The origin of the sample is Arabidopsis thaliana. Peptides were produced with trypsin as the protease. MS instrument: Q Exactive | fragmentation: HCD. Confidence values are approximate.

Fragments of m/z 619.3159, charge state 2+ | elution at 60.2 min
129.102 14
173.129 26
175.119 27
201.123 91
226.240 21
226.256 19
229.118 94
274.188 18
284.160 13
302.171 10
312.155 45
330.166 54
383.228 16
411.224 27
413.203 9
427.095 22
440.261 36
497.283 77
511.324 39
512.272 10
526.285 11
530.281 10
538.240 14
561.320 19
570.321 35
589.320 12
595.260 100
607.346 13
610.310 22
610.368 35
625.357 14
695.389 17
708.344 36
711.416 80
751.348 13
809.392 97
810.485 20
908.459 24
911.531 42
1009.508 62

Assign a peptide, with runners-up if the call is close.
VETVTLGPS(+79.97)VR (high, 99%)

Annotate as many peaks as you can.
175.12 (y1 +R) | 274.19 (y2 +V) | 538.24 (y4 +PS(+79.97)) | 595.26 (y5 +G) | 708.34 (y6 +L) | 809.39 (y7 +T) | 908.46 (y8 +V) | 1009.51 (y9 +T) | 229.12 (b2 +VE) | 330.17 (b3 +T) | 530.28 (b5 +VT) | 440.26 (y4-H3PO4) | 497.28 (y5-H3PO4) | 610.37 (y6-H3PO4) | 711.42 (y7-H3PO4) | 810.49 (y8-H3PO4) | 911.53 (y9-H3PO4) | 312.16 (b3-H2O) | 411.22 (b4-H2O) | 512.27 (b5-H2O) | 625.36 (b6-H2O) | 201.12 (a2) | 302.17 (a3) | 570.32 (prec-H3PO4++) | 610.31 (prec-H2O++)

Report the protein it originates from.
Small ribosomal subunit protein uS11y (RPS14B, Q9CAX6), residues 11 to 21.